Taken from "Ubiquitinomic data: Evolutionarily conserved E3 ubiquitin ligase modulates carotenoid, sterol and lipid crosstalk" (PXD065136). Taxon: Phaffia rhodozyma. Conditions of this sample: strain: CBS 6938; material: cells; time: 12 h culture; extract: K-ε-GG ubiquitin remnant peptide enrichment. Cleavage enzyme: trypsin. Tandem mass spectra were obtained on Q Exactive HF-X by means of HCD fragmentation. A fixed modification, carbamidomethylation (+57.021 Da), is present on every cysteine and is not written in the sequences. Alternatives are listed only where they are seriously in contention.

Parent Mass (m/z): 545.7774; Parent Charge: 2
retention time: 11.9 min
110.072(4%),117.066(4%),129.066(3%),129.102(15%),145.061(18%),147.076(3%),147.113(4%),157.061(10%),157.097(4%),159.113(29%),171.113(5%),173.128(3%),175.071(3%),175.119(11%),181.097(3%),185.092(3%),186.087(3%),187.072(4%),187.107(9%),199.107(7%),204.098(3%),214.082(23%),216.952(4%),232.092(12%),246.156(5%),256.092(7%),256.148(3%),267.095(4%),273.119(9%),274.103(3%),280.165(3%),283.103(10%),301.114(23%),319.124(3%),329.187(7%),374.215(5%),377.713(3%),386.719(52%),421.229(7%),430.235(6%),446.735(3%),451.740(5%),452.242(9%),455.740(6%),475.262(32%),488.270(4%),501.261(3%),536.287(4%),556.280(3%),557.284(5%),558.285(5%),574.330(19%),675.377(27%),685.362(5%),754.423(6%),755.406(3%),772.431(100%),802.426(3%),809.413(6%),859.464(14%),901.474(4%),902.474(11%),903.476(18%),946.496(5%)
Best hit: SGSSPTVTQAR
Posterior probability: 99%
Modified residues: none; Calculated mass: 1089.5415 Da; Precursor mass error: -1.1 ppm; Share of listed intensity explained: 67%; Cleavages seen: 9 of 10; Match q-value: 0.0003; Stretches of unproven order: S1-G2
Peak annotations:
110.072(4%) = unknown,117.066(4%) = a2,129.066(3%) = unknown,129.102(15%) = unknown,145.061(18%) = b2,147.076(3%) = internal SS-CO,147.113(4%) = unknown,157.061(10%) = internal SS-H2O,157.097(4%) = internal SP-CO,159.113(29%) = unknown,171.113(5%) = internal PT-CO,173.128(3%) = unknown,175.071(3%) = internal SS,175.119(11%) = y1,181.097(3%) = internal PT-H2O,185.092(3%) = internal SP,186.087(3%) = unknown,187.072(4%) = unknown,187.107(9%) = unknown,199.107(7%) = internal PT,204.098(3%) = a3,214.082(23%) = b3-H2O,216.952(4%) = unknown,232.092(12%) = b3,246.156(5%) = y2,256.092(7%) = unknown,256.148(3%) = unknown,267.095(4%) = unknown,273.119(9%) = unknown,274.103(3%) = unknown,280.165(3%) = unknown,283.103(10%) = unknown,301.114(23%) = b4-H2O,319.124(3%) = b4,329.187(7%) = y6-H2O++,374.215(5%) = y3,377.713(3%) = y7-H2O++,386.719(52%) = y7++,421.229(7%) = y8-H2O++,430.235(6%) = y8++,446.735(3%) = unknown,451.740(5%) = unknown,452.242(9%) = unknown,455.740(6%) = unknown,475.262(32%) = y4,488.270(4%) = unknown,501.261(3%) = unknown,536.287(4%) = unknown,556.280(3%) = unknown,557.284(5%) = unknown,558.285(5%) = unknown,574.330(19%) = y5,675.377(27%) = y6,685.362(5%) = unknown,754.423(6%) = y7-H2O,755.406(3%) = y7-NH3,772.431(100%) = y7,802.426(3%) = unknown,809.413(6%) = unknown,859.464(14%) = y8,901.474(4%) = unknown,902.474(11%) = unknown,903.476(18%) = unknown,946.496(5%) = y9